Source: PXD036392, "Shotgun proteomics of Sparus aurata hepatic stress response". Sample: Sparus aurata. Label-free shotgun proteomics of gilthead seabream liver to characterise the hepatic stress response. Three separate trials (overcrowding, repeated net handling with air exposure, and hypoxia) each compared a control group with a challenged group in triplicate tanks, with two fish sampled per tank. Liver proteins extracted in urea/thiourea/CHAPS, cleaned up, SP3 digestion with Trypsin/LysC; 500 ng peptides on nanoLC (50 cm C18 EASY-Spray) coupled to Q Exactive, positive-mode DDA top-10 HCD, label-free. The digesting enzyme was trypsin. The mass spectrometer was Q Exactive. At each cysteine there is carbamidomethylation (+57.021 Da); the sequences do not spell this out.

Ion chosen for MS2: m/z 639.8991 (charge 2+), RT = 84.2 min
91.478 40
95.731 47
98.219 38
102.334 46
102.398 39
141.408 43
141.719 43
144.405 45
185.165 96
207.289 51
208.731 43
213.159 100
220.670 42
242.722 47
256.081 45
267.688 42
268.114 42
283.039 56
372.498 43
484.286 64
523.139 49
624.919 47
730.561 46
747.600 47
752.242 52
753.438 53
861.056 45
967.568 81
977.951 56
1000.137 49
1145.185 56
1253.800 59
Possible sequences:
  VLVTLLHSLQR, probability 90%
Elemental formula: C58H103N17O15
Monoisotopic mass: 1277.7820 Da
Share of listed intensity explained: 24%
Protein: Acetyl-CoA acetyltransferase 2 (ACAT2, A0A671V3K3)
Organism: Sparus aurata
Precursor neutral mass: 1277.784 Da
Stretches of unproven order: V1-L2, T4-L5, L6-R11
Assignments: a2 at 185.165; b2 at 213.159; y8^2 at 484.286; y6 at 753.438; y8 at 967.568